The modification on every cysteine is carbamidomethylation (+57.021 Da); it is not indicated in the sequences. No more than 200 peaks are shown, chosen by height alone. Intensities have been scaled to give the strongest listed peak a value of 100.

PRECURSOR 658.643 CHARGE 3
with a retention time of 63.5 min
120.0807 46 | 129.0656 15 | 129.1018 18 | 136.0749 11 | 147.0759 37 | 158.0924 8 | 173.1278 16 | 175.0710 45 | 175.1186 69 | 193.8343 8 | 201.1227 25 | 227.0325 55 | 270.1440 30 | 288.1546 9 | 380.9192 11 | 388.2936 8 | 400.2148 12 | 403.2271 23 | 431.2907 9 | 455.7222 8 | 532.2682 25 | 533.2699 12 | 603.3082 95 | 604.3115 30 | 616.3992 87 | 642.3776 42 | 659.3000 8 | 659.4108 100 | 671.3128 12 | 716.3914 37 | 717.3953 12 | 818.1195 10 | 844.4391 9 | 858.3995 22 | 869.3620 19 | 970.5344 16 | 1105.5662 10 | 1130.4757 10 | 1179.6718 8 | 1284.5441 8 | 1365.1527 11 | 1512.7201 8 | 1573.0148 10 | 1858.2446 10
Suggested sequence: SSLSSAQADFNQLAELDR + a sodium ion in place of a proton (+21.982 Da) (site open)
Estimated probability: 90%
From protein: Spectrin alpha chain, non-erythrocytic 1 (SPTAN1, Q13813) | Taxon: Homo sapiens | Observed mass: 1972.907 Da
Labelled peaks: 175.1186 [y1]; 403.2271 [y3]; 532.2682 [y4]; 603.3082 [y5]; 716.3914 [y6]; 844.4391 [y7]; 1105.5662 [y9]; 1512.7201 [y13]; 175.0710 [b2]; 288.1546 [b3]; 869.3620 [b9]; 1130.4757 [b11]; 158.0924 [y1-NH3]; 270.1440 [b3-H2O]; 147.0759 [a2]; 173.1278 [SL-CO internal]; 201.1227 [SL internal]; 120.0807 [immonium F]; 533.2699 [y4+i]; 604.3115 [y5+i]; 717.3953 [y6+i]

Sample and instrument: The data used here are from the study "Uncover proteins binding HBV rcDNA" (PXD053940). The sample was taken from Homo sapiens. Conditions of this sample: strain: HepG2-NTCP-K7; material: cell extract; time: 5 min; extract: streptavidin bead pull-down, urea elution. Cleavage enzyme: trypsin. The instrument in this experiment was Orbitrap Exploris 480; ions were fragmented by HCD.